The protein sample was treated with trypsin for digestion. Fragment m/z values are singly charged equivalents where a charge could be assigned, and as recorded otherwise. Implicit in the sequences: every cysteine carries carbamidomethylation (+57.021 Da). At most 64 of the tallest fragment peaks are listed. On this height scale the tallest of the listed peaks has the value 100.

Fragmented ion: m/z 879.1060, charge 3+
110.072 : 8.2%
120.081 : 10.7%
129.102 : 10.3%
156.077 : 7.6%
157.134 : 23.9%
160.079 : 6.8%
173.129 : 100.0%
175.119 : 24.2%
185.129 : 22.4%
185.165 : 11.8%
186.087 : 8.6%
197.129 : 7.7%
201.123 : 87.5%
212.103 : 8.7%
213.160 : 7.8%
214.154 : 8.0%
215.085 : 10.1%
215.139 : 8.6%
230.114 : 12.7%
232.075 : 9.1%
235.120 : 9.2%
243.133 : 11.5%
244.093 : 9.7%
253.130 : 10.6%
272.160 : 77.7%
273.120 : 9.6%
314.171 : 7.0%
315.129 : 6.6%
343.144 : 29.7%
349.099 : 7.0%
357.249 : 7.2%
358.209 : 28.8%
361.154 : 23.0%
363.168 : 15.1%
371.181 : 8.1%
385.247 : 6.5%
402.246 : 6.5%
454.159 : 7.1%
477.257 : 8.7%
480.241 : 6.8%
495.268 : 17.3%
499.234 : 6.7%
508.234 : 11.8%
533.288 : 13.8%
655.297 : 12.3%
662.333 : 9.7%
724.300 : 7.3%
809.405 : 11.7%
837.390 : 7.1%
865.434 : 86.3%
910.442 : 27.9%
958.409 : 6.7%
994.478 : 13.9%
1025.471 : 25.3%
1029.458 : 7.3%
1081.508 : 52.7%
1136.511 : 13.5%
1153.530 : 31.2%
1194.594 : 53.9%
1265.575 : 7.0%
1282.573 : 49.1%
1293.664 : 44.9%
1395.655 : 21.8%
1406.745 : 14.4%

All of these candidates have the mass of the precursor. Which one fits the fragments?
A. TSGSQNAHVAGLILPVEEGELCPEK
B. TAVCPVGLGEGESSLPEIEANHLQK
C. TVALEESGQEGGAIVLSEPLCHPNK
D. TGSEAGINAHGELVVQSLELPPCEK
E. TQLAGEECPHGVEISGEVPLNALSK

C (TVALEESGQEGGAIVLSEPLCHPNK). b and y ion matches: 0 for A, 1 for B, 12 for C, 0 for D and 1 for E.

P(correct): 0.99
Matched peaks: y3 = 358.209; y4 = 495.268; y5 = 655.297; y7 = 865.434; y8 = 994.478; y9 = 1081.508; y10 = 1194.594; y11 = 1293.664; y12 = 1406.745; b2 = 201.123; b3 = 272.160; b4 = 385.247; y1-H2O = 129.102; y4-H2O = 477.257; a2 = 173.129; a4 = 357.249; internal-AL-CO = 157.134; internal-AL = 185.129; internal-IV-CO = 185.165; internal-GQ = 186.087; internal-PN = 212.103; internal-IV = 213.160; internal-LE-CO = 215.139; internal-HP = 235.120; internal-LE = 243.133; internal-EGG = 244.093; internal-SGQ = 273.120; internal-ALE = 314.171; internal-GQE = 315.129; internal-PLCH = 508.234; imm(H) = 110.072